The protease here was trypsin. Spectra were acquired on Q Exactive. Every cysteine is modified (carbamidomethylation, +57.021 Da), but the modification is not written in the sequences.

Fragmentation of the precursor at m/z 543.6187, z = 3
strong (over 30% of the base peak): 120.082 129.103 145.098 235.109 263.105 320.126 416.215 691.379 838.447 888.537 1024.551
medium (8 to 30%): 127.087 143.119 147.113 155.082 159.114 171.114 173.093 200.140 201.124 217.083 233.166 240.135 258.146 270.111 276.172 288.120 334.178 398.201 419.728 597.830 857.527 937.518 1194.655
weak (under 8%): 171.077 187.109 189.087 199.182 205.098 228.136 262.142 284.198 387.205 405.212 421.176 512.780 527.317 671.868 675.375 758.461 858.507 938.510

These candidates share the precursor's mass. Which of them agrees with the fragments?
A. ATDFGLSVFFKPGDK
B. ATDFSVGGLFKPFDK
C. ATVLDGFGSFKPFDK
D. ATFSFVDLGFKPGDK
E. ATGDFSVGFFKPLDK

A, ATDFGLSVFFKPGDK. Number of matched b and y ions: 13 for A, 6 for B, 3 for C, 5 for D and 3 for E.

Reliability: 99%
Ions assigned: y4 = 416.215, imm(F) = 120.082, y1-H2O = 129.103, y7 = 838.447, a2 = 145.098, y9 = 1024.551, internal DFG = 320.126, internal DF-CO = 235.109, y6 = 691.379, internal DF = 263.105, b2-H2O = 155.082, b3-H2O = 270.111, internal GL-CO = 143.119, b2 = 173.093, y8 = 937.518, y7(2+) = 419.728, internal FK = 276.172, internal GLS = 258.146, internal GLS-H2O = 240.135, y1 = 147.113, internal TD = 217.083, internal SV-CO = 159.114, b3 = 288.120, internal GL = 171.114, y11 = 1194.655, internal LS = 201.124, internal SVF = 334.178, y4-H2O = 398.201, y11(2+) = 597.830, y2 = 262.142, y9(2+) = 512.780, internal SV = 187.109, internal FGLS = 405.212, internal TDFG = 421.176, internal TD-CO = 189.087, internal FG = 205.098